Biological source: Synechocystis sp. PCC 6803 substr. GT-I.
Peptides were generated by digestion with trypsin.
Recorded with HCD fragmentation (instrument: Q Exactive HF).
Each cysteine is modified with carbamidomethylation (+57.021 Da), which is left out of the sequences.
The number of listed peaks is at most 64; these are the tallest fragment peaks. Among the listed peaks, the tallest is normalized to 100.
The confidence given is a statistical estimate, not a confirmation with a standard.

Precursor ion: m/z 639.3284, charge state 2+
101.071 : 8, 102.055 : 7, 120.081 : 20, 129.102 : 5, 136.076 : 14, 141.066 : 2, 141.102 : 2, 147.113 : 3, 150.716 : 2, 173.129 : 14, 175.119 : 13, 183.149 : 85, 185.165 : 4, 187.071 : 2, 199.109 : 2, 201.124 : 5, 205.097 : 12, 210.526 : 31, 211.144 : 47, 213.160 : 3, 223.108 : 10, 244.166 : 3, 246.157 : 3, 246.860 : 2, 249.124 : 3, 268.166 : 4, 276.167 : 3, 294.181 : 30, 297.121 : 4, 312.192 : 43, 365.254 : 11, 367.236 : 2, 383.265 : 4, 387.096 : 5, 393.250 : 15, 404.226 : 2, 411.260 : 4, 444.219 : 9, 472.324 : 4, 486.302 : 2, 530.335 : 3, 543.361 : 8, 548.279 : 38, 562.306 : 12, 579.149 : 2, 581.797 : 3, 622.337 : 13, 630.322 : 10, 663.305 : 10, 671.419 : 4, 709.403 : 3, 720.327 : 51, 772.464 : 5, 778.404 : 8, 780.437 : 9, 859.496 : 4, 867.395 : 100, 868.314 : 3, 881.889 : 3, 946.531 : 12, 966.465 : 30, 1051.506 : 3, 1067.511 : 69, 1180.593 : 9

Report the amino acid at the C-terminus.
R, arginine.

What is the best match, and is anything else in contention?
1. PLTVFGDGSQTR (very high)

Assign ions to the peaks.
y1 = 175.119 | y2 = 276.167 | y3 = 404.226 | y5 = 548.279 | y6 = 663.305 | y7 = 720.327 | y8 = 867.395 | y9 = 966.465 | y10 = 1067.511 | y11 = 1180.593 | b2 = 211.144 | b3 = 312.192 | b4 = 411.260 | y11-H2O++ = 581.797 | b3-H2O = 294.181 | b4-H2O = 393.250 | a2 = 183.149 | a4 = 383.265 | precursor-H2O++ = 630.322 | TV-CO internal = 173.129 | TV internal = 201.124 | FG internal = 205.097 | imm Q = 101.071 | imm F = 120.081

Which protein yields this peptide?
UDP-glucuronate decarboxylase (rfbB, P74036), residues 217 to 228.

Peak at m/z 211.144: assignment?
The identity of the m/z 211.144 peak is b2: the first 2 residues (PL), charge 1+.

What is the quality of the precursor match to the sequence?
The theoretical value, m/z 639.3279, yields a relative error of +0.8 ppm.